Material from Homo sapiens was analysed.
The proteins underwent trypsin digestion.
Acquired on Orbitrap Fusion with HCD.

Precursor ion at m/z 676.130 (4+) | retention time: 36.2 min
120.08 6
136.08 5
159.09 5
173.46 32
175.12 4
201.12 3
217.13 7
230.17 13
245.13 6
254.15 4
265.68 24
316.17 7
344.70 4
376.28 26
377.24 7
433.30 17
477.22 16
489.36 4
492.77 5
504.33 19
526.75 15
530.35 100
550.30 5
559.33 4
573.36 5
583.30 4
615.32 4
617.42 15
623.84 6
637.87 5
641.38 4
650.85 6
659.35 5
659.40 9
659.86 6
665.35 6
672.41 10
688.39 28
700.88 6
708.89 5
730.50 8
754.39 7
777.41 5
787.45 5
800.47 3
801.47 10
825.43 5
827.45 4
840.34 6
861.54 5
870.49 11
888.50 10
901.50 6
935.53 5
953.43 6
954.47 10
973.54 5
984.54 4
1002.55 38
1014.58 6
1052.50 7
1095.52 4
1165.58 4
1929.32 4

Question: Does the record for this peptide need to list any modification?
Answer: Yes. To report: a TMT 6/10/11-plex tag on the N-terminus and a TMT 6/10/11-plex tag on K21.

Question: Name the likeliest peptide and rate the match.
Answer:
1) [+229.1629]-FPVDLSNPFAVATVLNQEPGK[+229.1629] (very strong, 99%)

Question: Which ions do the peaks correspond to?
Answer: 376.28 (y1 +K[+229.1629]), 433.30 (y2 +G), 530.35 (y3 +P), 265.68 (y3(2+)), 659.40 (y4 +E), 787.45 (y5 +Q), 901.50 (y6 +N), 1014.58 (y7 +L), 377.24 (b1 +[+229.1629]-F), 573.36 (b3 +PV), 688.39 (b4 +D), 801.47 (b5 +L), 888.50 (b6 +S), 1002.55 (b7 +N), 641.38 (y4-H2O), 870.49 (b6-H2O), 984.54 (b7-H2O), 201.12 (internal LS), 217.13 (internal PF-CO), 245.13 (internal PF), 316.17 (internal PFA), 120.08 (Imm-F), 230.17 (whole tag)

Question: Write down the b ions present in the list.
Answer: b1, b3, b4, b5, b6 and b7.

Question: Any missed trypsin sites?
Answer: Missed sites: 0.

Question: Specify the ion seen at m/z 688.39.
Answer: m/z 688.39 represents b4, namely the first 4 residues (FPVD), charge 1+.